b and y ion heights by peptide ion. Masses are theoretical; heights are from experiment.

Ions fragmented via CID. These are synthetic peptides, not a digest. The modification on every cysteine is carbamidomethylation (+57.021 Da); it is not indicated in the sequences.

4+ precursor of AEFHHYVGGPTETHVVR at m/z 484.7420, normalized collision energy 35
170.776	1	y4³⁺
175.119	5	y1
187.132	1	y3²⁺
201.087	13	b2
255.661	13	y4²⁺
262.450	1	b6³⁺
274.187	8	y2
295.473	1	b7³⁺
306.185	30	y5²⁺
311.640	3	b5²⁺
313.507	8	y8³⁺
332.514	1	y9³⁺
333.487	1	b9³⁺
348.155	2	b3
351.521	1	y10³⁺
370.706	2	y6²⁺
373.256	21	y3
384.544	8	y11³⁺
393.172	32	b6²⁺
421.230	5	y7²⁺
438.898	5	y12³⁺
442.535	40	b12³⁺
442.706	40	b7²⁺
469.756	16	y8²⁺
476.218	14	b13³⁺
498.267	18	y9²⁺
499.728	8	b9²⁺
510.315	15	y4
521.904	10	b14³⁺
526.778	100	y10²⁺
530.271	44	y14³⁺
548.254	1	b10²⁺
554.927	7	b15³⁺
576.312	25	y11²⁺
587.950	1	b16³⁺
598.778	4	b11²⁺
611.362	11	y5
622.273	32	b5
622.308	32	y16³⁺
657.844	19	y12²⁺
663.299	33	b12²⁺
713.823	6	b13²⁺
726.373	37	y13²⁺
740.405	6	y6
782.352	2	b14²⁺
785.337	10	b6
794.903	1	y14²⁺
841.453	4	y7
884.405	4	b7
938.505	1	y8
941.426	1	b8
995.527	1	y9
998.448	2	b9
1052.548	2	y10
1095.501	1	b10
1151.617	1	y11
1314.680	1	y12

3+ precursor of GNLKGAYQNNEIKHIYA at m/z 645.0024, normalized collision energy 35
207.129	1	b4²⁺
252.134	1	y4²⁺
253.118	12	y2
285.156	2	b3
316.182	1	y5²⁺
352.690	1	b7²⁺
366.202	1	y3
372.724	1	y6²⁺
413.251	1	b4
416.719	1	b8²⁺
437.245	1	y7²⁺
470.272	1	b5
473.741	3	b9²⁺
494.267	1	y8²⁺
503.261	3	y4
530.762	3	b10²⁺
541.309	3	b6
595.283	9	b11²⁺
615.317	27	y10²⁺
631.356	8	y5
651.826	1	b12²⁺
696.849	3	y11²⁺
704.373	5	b7
715.873	4	b13²⁺
744.440	8	y6
760.878	26	y13²⁺
784.402	15	b14²⁺
824.926	9	y14²⁺
832.431	27	b8
840.944	100	b15²⁺
873.483	6	y7
881.468	5	y15²⁺
922.476	1	b16²⁺
946.474	2	b9
987.526	2	y8
1060.517	1	b10
1101.569	1	y9
1189.560	1	b11
1229.627	1	y10
1302.644	1	b12
1430.739	1	b13

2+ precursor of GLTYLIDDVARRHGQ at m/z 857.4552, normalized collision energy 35
272.160	3	b3
341.157	12	y3
412.236	46	y7²⁺
435.224	6	b4
469.749	93	y8²⁺
497.258	13	y4
527.263	4	y9²⁺
548.308	15	b5
583.805	4	y10²⁺
609.330	1	b11²⁺
640.347	6	y11²⁺
653.359	6	y5
661.392	12	b6
687.380	15	b12²⁺
721.879	9	y12²⁺
724.396	7	y6
755.910	16	b13²⁺
772.402	9	y13²⁺
776.419	27	b7
784.421	73	b14²⁺
823.465	100	y7
828.944	11	y14²⁺
891.446	9	b8
938.492	64	y8
990.514	1	b9
1053.518	3	y9
1061.551	1	b10
1166.603	2	y10
1217.652	11	b11
1279.687	1	y11
1373.754	8	b12
1567.834	1	b14
1656.882	1	y14

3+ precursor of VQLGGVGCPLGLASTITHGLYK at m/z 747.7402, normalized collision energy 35
228.134	43	b2
309.174	2	y5²⁺
310.176	3	y2
341.218	34	b3
398.240	12	b4
416.240	4	y7²⁺
423.260	3	y3
455.261	9	b5
466.764	3	y8²⁺
480.282	1	y4
554.330	48	b6
602.340	1	y11²⁺
611.351	16	b7
617.341	19	y5
687.393	7	y13²⁺
718.388	26	y6
771.382	8	b8
831.472	7	y7
881.469	13	b18²⁺
909.980	3	b19²⁺
922.490	100	y18²⁺
932.520	11	y8
981.519	2	b10
1019.552	13	y9
1038.540	5	b11
1048.054	2	b21²⁺
1151.624	2	b12
1203.673	3	y11
1222.661	1	b13
1470.832	3	y14

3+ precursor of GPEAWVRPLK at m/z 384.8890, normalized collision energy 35
147.113	3	y1
155.081	16	b2
179.128	1	y3²⁺
257.179	3	y4²⁺
260.197	3	y2
284.124	6	b3
306.713	7	y5²⁺
355.161	3	b4
357.250	6	y3
398.709	3	b7²⁺
399.753	20	y6²⁺
435.271	41	y7²⁺
447.235	2	b8²⁺
499.793	100	y8²⁺
503.777	7	b9²⁺
513.351	5	y4
541.241	1	b5
548.319	7	y9²⁺
612.419	3	y5
640.309	1	b6
796.410	1	b7
798.498	1	y6
869.536	1	y7
893.463	1	b8

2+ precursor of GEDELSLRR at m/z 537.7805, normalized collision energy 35
175.119	10	y1
187.071	3	b2
266.172	2	y4²⁺
302.098	4	b3
322.714	25	y5²⁺
331.220	1	y2
387.235	100	y6²⁺
431.141	3	b4
444.304	1	y3
444.749	62	y7²⁺
509.270	2	y8²⁺
531.336	4	y4
544.225	1	b5
631.257	1	b6
644.420	2	y5
744.341	1	b7
773.463	1	y6
888.490	1	y7
900.442	18	b8
1017.532	1	y8

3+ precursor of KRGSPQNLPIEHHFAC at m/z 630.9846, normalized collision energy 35
179.048	4	y1
215.132	1	b4²⁺
250.086	7	y2
263.658	1	b5²⁺
285.203	2	b2
327.688	3	b6²⁺
336.140	1	y5²⁺
342.225	1	b3
384.709	14	b7²⁺
397.154	5	y3
400.661	1	y6²⁺
429.257	2	b4
441.251	48	b8²⁺
457.203	1	y7²⁺
489.778	8	b9²⁺
505.729	36	y8²⁺
526.310	4	b5
534.213	8	y4
546.320	7	b10²⁺
562.271	12	y9²⁺
610.841	6	b11²⁺
619.293	10	y10²⁺
654.368	11	b6
671.272	12	y5
679.370	13	b12²⁺
683.322	2	y11²⁺
731.848	3	y12²⁺
747.900	28	b13²⁺
768.411	12	b7
775.364	2	y13²⁺
800.314	11	y6
803.875	3	y14²⁺
821.434	46	b14²⁺
856.953	100	b15²⁺
881.495	35	b8
913.398	7	y7
978.548	1	b9
1010.451	90	y8
1091.632	1	b10
1123.535	3	y9
1220.675	1	b11
1237.578	1	y10
1357.734	1	b12

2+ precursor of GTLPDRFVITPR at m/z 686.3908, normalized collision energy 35
272.160	12	b3
272.172	12	y2
369.213	2	b4
373.219	11	y3
394.208	1	b7²⁺
444.774	100	y7²⁺
484.240	2	b5
486.303	15	y4
500.285	2	b9²⁺
502.288	1	y8²⁺
550.809	12	b10²⁺
550.814	12	y9²⁺
585.372	15	y5
599.335	7	b11²⁺
607.356	7	y10²⁺
640.341	8	b6
657.880	4	y11²⁺
732.440	27	y6
787.410	3	b7
886.478	11	b8
888.541	2	y7
999.562	27	b9
1003.568	1	y8
1100.610	32	b10
1100.621	32	y9
1197.663	6	b11
1213.705	1	y10
1314.753	1	y11

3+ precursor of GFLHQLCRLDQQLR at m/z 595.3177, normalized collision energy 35
175.119	1	y1
205.097	5	b2
228.124	1	b4²⁺
288.203	1	y2
292.153	1	b5²⁺
318.181	2	b3
330.177	1	y5²⁺
416.262	1	y3
455.240	12	b4
464.770	5	y7²⁺
506.761	10	b8²⁺
544.320	34	y4
544.785	34	y8²⁺
563.303	9	b9²⁺
583.299	22	b5
601.327	15	y9²⁺
620.816	26	b10²⁺
659.347	7	y5
665.356	77	y10²⁺
684.846	6	b11²⁺
696.383	4	b6
733.886	100	y11²⁺
748.875	4	b12²⁺
772.431	4	y6
790.428	33	y12²⁺
805.417	5	b13²⁺
856.413	2	b7
863.962	1	y13²⁺
928.532	1	y7
1012.515	1	b8
1125.599	1	b9
1240.625	1	b10

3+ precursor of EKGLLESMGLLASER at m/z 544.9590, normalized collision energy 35
158.087	1	b3²⁺
175.119	4	y1
196.100	1	y3²⁺
258.145	2	b2
271.171	1	b5²⁺
288.161	14	y5²⁺
304.162	11	y2
315.166	3	b3
335.692	1	b6²⁺
373.214	7	y7²⁺
379.208	2	b7²⁺
391.194	53	y3
428.250	4	b4
438.734	5	y8²⁺
444.728	11	b8²⁺
462.231	100	y4
473.239	17	b9²⁺
482.250	8	y9²⁺
529.781	54	b10²⁺
575.315	45	y5
586.323	78	b11²⁺
603.313	5	y11²⁺
621.842	43	b12²⁺
665.358	16	b13²⁺
670.377	8	b6
688.366	12	y13²⁺
688.399	12	y6
729.879	4	b14²⁺
745.420	20	y7
752.414	4	y14²⁺
757.409	4	b7
876.461	3	y8
888.450	5	b8
945.471	3	b9
963.493	1	y9
1058.555	8	b10
1171.639	1	b11

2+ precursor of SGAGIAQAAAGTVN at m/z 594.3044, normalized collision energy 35
216.098	3	b3
232.129	13	y2
273.119	2	b4
333.177	6	y3
386.203	32	b5
390.198	52	y4
457.241	12	b6
461.235	63	y5
532.273	34	y6
585.299	100	b7
603.310	25	y7
656.336	29	b8
727.373	62	b9
731.368	20	y8
798.410	87	b10
802.405	54	y9
855.432	15	b11
915.489	1	y10
956.480	27	b12
972.511	14	y11
1043.548	1	y12
1055.548	94	b13
1100.569	1	y13

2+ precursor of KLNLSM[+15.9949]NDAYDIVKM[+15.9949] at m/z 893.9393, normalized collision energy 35
294.148	28	y2
356.229	3	b3
393.217	21	y3
409.215	1	b7²⁺
428.218	1	y7²⁺
466.729	3	b8²⁺
469.313	12	b4
502.247	3	b9²⁺
506.301	22	y4
556.345	5	b5
583.779	4	b10²⁺
616.270	8	y10²⁺
621.328	15	y5
641.293	27	b11²⁺
659.786	4	y11²⁺
697.835	20	b12²⁺
703.381	5	b6
716.328	6	y12²⁺
747.369	15	b13²⁺
773.350	8	y13²⁺
784.391	10	y6
811.416	26	b14²⁺
817.424	10	b7
829.892	96	y14²⁺
855.428	34	y7
932.451	34	b8
970.455	7	y8
1003.488	15	b9
1084.498	11	y9
1166.551	21	b10
1231.533	7	y10
1281.578	59	b11
1318.565	22	y11
1394.662	45	b12
1431.649	8	y12
1493.730	100	b13
1545.692	6	y13
1621.825	6	b14
1658.776	1	y14

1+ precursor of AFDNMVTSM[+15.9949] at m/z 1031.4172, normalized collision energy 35
334.140	3	b3
354.133	8	y3
448.183	4	b4
453.201	22	y4
579.223	28	b5
584.242	10	y5
678.292	100	b6
698.285	8	y6
779.339	46	b7
813.312	20	y7
866.371	56	b8
960.380	2	y8

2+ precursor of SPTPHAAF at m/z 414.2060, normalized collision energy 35
166.086	82	y1
185.092	76	b2
223.113	1	y4²⁺
237.123	18	y2
286.140	12	b3
296.148	16	b6²⁺
308.160	14	y3
322.164	100	y6²⁺
331.666	98	b7²⁺
370.690	96	y7²⁺
383.193	8	b4
445.219	15	y4
520.251	18	b5
542.272	65	y5
591.289	15	b6
643.320	77	y6
662.326	69	b7
740.373	3	y7